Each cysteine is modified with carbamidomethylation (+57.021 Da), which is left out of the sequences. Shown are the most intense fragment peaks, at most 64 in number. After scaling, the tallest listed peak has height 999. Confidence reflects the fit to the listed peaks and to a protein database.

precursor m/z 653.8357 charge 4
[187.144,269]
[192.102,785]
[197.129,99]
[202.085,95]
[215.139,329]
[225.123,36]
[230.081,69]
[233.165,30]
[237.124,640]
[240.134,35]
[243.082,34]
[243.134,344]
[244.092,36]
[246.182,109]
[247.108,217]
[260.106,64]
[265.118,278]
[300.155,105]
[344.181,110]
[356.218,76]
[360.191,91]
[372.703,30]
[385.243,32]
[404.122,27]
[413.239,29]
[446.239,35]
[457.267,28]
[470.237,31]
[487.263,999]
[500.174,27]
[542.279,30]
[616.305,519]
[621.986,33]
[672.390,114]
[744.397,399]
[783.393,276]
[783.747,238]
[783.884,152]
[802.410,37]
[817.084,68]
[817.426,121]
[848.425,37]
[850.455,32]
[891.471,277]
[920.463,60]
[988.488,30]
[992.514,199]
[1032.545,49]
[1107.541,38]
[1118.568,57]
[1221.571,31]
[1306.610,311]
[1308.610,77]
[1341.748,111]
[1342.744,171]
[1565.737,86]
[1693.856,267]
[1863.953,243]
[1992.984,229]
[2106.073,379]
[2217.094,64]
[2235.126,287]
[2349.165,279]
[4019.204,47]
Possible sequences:
1) YTLELEGLKGTVSNDTFKEPSQR - very high
Mods: none; Chemical formula: C114H182N30O40; Calculated mass: 2611.3130 Da; Share of listed intensity explained: 70%; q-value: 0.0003; Protein: 60S ribosomal protein L27 (BJF96_g5048, A0A2J8EWI2); Species: Verticillium dahliae; Observed mass: 2611.314 Da
Labelled peaks: 487.26 y4, 616.31 y5, 744.40 y6, 372.70 y6++, 891.47 y7, 446.24 y7++, 992.51 y8, 1107.54 y9, 1221.57 y10, 1308.61 y11, 1565.74 y14, 783.39 y14++, 1693.86 y15, 1863.95 y17, 621.99 y17+++, 1992.98 y18, 2106.07 y19, 2235.13 y20, 817.08 y22+++, 265.12 b2, 470.24 y4-NH3, 988.49 y18-NH3++, 2217.09 y20-H2O, 247.11 b2-H2O, 360.19 b3-H2O, 802.41 b15-NH3++, 237.12 a2, 187.14 int. TL-CO, 197.13 int. TL-H2O, 215.14 int. TL, 225.12 int. LE-H2O, 243.13 int. LE, 300.16 int. LEG, 344.18 int. TLE, 356.22 int. LEL, 413.24 int. LEGL, 457.27 int. TLEL

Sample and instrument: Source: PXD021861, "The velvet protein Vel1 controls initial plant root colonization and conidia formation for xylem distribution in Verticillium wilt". Biological source: Verticillium dahliae JR2. The sample: strain: JR2; material: mycelium; medium: potato dextrose medium; time: 72 h growth; extract: GFP-Trap affinity pull-down. Protease: trypsin. Tandem mass spectra were obtained on Q Exactive HF. Processing: isotope clusters collapsed and converted to charge 1; other peaks left as measured.